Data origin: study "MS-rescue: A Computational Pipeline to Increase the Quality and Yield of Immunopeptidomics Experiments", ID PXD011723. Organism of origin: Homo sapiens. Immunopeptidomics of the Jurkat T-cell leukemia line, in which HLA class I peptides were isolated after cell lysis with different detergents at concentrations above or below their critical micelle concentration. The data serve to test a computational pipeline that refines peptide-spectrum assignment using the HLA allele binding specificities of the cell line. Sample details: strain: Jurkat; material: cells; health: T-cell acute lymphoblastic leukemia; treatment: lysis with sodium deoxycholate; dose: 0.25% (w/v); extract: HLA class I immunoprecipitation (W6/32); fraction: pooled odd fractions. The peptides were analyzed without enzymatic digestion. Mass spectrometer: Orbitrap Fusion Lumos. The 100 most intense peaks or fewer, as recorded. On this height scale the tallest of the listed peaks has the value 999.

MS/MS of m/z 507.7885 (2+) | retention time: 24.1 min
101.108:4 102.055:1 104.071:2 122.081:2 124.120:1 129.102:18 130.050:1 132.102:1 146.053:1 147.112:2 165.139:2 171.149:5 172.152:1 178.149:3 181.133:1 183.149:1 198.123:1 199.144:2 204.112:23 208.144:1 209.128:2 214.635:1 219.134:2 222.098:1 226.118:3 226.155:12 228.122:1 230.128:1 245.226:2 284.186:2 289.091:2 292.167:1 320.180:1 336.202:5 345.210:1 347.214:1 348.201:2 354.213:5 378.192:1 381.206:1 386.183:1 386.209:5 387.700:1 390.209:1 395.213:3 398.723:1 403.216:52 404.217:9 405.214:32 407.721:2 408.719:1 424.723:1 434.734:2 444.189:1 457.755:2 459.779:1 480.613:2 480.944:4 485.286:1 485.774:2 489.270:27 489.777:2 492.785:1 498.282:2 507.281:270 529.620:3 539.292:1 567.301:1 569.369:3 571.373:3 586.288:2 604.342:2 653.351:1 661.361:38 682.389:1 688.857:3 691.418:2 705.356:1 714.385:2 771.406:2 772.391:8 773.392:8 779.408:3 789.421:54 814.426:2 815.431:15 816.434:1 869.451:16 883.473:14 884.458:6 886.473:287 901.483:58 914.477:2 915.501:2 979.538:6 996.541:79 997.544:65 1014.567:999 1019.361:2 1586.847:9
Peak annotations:
132.102 y1
219.134 y2
320.180 y3
604.342 y5
661.361 y6
789.421 y7
395.213 y7++
886.473 y8
226.155 b2
354.213 b3
539.292 b5
348.201 b6++
398.723 b7++
883.473 b8
771.406 y7-H2O
772.391 y7-NH3
386.209 y7-H2O++
869.451 y8-NH3
434.734 y8-H2O++
208.144 b2-H2O
209.128 b2-NH3
336.202 b3-H2O
779.408 b7-NH3
390.209 b7-NH3++
101.108 a1
1014.567 parent
567.301 int. PQGQR
773.392 y7-NH3 13C
Candidates, best first:
#1 KPQGQRTSL | 0.99
PTMs: none | Precursor mass error: +0.6 ppm | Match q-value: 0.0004